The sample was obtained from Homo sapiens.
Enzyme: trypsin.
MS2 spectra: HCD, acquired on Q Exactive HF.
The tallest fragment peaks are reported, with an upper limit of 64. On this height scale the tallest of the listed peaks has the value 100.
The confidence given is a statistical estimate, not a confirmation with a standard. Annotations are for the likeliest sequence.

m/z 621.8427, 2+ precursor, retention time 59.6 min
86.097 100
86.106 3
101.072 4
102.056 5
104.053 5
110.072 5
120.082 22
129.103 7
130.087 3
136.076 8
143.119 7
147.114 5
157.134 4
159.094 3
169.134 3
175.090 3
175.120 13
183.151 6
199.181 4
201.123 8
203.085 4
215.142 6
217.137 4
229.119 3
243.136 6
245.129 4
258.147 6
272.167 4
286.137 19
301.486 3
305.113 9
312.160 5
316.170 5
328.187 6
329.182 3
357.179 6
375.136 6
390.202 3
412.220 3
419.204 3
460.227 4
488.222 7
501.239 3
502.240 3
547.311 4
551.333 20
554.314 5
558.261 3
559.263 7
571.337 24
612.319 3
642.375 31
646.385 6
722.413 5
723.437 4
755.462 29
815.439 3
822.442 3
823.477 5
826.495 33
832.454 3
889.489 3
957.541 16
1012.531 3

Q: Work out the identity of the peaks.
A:
* 175.120 = y(1)
* 571.337 = y(4)
* 642.375 = y(5)
* 755.462 = y(6)
* 826.495 = y(7)
* 957.541 = y(8)
* 286.137 = b(3)
* 488.222 = b(5)
* 554.314 = y(4)-NH3
* 258.147 = a(3)
* 460.227 = a(5)
* 175.090 = internal-MA-CO
* 201.123 = internal-DI-CO
* 203.085 = internal-MA
* 229.119 = internal-DI
* 316.170 = internal-IMA
* 86.097 = imm. L/I
* 104.053 = imm. M
* 159.094 = imm. W

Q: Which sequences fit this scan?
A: GDIMAIAPWIR - 0.99

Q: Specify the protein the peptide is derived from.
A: Solute carrier family 23 member 1 (SLC23A1, Q9UHI7), residues 294 to 304.

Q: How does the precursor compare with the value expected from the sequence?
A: With a calculated m/z of 621.8368, the error comes to +9.5 ppm.

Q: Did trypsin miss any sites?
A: No, none.

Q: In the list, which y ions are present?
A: y1, y4, y5, y6, y7 and y8.